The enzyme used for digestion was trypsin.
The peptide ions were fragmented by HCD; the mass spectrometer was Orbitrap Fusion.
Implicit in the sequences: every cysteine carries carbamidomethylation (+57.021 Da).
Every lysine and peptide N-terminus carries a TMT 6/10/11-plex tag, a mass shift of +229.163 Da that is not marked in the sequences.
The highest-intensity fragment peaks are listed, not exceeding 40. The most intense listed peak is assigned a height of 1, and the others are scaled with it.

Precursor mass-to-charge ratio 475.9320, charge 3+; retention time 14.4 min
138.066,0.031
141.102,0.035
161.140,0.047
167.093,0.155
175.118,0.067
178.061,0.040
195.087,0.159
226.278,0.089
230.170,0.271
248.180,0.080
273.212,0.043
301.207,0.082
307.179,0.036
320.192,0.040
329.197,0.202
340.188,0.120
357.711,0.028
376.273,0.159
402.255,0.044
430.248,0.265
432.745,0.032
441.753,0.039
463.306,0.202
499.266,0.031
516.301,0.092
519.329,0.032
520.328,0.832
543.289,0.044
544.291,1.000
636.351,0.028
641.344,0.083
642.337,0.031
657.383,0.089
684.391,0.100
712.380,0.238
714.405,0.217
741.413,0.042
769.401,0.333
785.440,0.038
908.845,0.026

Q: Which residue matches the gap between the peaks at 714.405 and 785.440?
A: Taking the difference yields 71.035, in agreement with alanine (A), residue mass 71.037.

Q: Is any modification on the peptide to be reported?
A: No, none.

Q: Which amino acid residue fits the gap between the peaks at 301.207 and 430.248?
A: For a gap of 129.041, the match is glutamate (E), with residue mass 129.043.

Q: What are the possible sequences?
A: AENPAGHGSK
Reliability: near certain, 99%

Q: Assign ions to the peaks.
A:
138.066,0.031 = ?
141.102,0.035 = ?
161.140,0.047 = ?
167.093,0.155 = int. GH-28
175.118,0.067 = ?
178.061,0.040 = ?
195.087,0.159 = int. GH
226.278,0.089 = ?
230.170,0.271 = whole tag
248.180,0.080 = ?
273.212,0.043 = a1
301.207,0.082 = b1
307.179,0.036 = ?
320.192,0.040 = y4-18^2
329.197,0.202 = y4^2
340.188,0.120 = ?
357.711,0.028 = y5^2
376.273,0.159 = y1
402.255,0.044 = a2
430.248,0.265 = b2
432.745,0.032 = y7-18^2
441.753,0.039 = y7^2
463.306,0.202 = y2
499.266,0.031 = ?
516.301,0.092 = a3
519.329,0.032 = ?
520.328,0.832 = y3
543.289,0.044 = ?
544.291,1.000 = b3
636.351,0.028 = ?
641.344,0.083 = b4
642.337,0.031 = ?
657.383,0.089 = y4
684.391,0.100 = ?
712.380,0.238 = b5
714.405,0.217 = y5
741.413,0.042 = ?
769.401,0.333 = b6
785.440,0.038 = y6
908.845,0.026 = ?

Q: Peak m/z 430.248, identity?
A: The peak at m/z 430.248 comes from b2, that is, the first 2 residues (AE), charge 1+.

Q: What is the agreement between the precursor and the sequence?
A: Calc. m/z 475.9332, error -2.5 ppm.

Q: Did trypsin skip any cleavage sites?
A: The peptide contains none.

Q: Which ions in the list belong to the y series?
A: y1, y2, y3, y4, y5, y6 and y7.